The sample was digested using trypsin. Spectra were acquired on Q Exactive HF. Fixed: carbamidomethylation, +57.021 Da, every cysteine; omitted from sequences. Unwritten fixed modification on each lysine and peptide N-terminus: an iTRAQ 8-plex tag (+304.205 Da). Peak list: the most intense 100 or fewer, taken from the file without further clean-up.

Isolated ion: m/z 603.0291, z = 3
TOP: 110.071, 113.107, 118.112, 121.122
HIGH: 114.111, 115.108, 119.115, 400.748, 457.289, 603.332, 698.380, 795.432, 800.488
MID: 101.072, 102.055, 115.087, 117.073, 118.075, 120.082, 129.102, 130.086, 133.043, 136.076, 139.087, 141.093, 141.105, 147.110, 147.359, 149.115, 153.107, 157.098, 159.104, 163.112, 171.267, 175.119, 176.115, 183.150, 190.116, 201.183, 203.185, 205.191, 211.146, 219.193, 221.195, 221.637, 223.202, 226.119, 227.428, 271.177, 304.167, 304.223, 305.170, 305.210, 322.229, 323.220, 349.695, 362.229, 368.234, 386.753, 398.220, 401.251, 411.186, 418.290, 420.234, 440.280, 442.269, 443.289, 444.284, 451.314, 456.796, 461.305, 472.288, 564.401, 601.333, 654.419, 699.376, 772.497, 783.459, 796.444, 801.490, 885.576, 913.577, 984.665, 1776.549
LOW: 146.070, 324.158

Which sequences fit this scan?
{"RPLELVPPESPLR": 0.99}

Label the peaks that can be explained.
102.055 is immonium E; 113.107 is tag reporter; 114.111 is tag reporter; 115.108 is tag reporter; 118.112 is tag reporter; 119.115 is tag reporter; 121.122 is tag reporter; 175.119 is y1; 271.177 is y2-NH3; 305.210 is cleaved tag; 349.695 is y6++; 368.234 is y3-NH3; 398.220 is y7++; 400.748 is b4++; 401.251 is b4++ isotope; 411.186 is int. PPES; 457.289 is b5++; 461.305 is b1; 472.288 is y4; 601.333 is y5; 654.419 is b3-NH3; 698.380 is y6; 772.497 is a4; 783.459 is b4-NH3; 795.432 is y7; 800.488 is b4; 801.490 is b4 isotope; 885.576 is a5; 913.577 is b5